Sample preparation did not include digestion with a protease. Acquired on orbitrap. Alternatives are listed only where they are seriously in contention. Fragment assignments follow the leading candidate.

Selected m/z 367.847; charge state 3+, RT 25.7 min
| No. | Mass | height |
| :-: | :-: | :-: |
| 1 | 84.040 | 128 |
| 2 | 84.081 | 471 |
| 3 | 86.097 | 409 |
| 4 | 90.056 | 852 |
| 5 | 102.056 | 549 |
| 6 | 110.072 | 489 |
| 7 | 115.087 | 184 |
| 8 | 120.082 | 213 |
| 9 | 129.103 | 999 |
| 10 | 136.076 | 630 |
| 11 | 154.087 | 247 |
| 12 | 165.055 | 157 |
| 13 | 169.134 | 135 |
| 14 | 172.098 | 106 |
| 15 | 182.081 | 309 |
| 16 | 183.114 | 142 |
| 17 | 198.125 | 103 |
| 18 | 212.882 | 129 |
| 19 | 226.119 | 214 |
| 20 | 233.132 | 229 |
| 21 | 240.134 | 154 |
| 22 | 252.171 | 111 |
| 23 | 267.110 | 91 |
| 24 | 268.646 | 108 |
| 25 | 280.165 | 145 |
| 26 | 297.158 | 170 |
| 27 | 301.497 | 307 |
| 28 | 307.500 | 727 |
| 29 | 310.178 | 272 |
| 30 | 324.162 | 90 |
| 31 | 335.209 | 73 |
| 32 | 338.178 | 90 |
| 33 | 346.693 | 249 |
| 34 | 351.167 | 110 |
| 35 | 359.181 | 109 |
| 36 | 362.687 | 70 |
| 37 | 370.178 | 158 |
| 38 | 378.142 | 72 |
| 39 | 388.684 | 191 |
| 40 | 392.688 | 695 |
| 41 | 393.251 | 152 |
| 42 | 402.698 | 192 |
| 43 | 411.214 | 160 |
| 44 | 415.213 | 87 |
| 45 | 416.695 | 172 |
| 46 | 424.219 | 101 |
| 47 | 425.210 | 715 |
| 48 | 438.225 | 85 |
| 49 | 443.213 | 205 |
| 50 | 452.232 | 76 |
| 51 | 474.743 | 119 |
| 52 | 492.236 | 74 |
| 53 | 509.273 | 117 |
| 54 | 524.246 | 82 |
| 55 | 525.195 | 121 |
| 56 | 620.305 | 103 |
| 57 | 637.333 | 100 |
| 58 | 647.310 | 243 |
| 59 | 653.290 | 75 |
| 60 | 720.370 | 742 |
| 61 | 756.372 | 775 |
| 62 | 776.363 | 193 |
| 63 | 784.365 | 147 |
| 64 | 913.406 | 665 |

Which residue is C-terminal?
It is alanine (A).

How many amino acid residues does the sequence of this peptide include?
Residues: 9.

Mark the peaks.
84.081 [imm K-NH3]; 86.097 [imm L/I]; 90.056 [y1]; 102.056 [imm E]; 110.072 [imm H]; 233.132 [a2]; 324.162 [b5++]; 392.688 [b6++]; 524.246 [internal KEEH]; 525.195 [internal EEHE]; 647.310 [b5]; 720.370 [b6-CH4SO]; 756.372 [a6]; 784.365 [b6]; 913.406 [b7]

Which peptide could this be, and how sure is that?
M[+15.9949]LKEEHEVA
Conf.: high, 90%

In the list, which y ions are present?
y1.

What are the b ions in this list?
b5, b6 and b7.

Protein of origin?
Interferon-induced transmembrane protein 3 (IFITM3, Q01628), residues 22 to 30.

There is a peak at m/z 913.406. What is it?
The peak at m/z 913.406 comes from b7, that is, the first 7 residues (MLKEEHE), charge 1+.